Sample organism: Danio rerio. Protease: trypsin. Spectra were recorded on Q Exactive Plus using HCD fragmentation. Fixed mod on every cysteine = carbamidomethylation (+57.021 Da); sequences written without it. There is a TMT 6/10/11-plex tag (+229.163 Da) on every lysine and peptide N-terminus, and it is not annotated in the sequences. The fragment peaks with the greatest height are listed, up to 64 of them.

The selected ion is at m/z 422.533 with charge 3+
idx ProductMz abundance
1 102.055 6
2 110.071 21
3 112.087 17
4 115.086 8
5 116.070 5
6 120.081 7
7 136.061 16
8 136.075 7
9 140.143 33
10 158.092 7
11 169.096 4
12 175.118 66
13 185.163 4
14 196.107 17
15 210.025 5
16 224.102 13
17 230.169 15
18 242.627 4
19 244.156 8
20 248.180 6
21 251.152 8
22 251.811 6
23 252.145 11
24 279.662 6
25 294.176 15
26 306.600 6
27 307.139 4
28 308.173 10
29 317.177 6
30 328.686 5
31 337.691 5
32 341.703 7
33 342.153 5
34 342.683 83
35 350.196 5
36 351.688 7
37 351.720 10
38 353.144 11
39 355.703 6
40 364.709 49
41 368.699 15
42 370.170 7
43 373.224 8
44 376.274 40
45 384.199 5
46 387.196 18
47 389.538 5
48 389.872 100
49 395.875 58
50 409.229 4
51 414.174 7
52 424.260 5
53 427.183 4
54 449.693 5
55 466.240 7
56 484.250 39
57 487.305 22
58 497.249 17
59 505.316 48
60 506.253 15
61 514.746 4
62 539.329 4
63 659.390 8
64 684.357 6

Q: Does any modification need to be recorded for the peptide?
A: Yes, list phosphorylation on S5.

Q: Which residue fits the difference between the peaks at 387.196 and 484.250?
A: A difference of 97.054 is observed; it matches proline (P), residue mass 97.053.

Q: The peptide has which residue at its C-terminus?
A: Arginine [R].

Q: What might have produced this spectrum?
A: DRGGS(ph)PPDR
Confidence in the match: confident, 99%
Competing matches: none in contention

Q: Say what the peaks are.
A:
- 175.118: y1
- 387.196: y3
- 484.250: y4
- 242.627: y4 2+
- 251.152: b2 2+
- 279.662: b3 2+
- 308.173: b4 2+
- 158.092: y1-NH3
- 370.170: y3-NH3
- 466.240: y4-H2O
- 684.357: b5-H3PO4
- 342.683: b5-H3PO4 2+
- 497.249: b8-H3PO4 2+
- 389.872: precursor-H3PO4 3+
- 112.087: immonium R-NH3
- 230.169: cleaved tag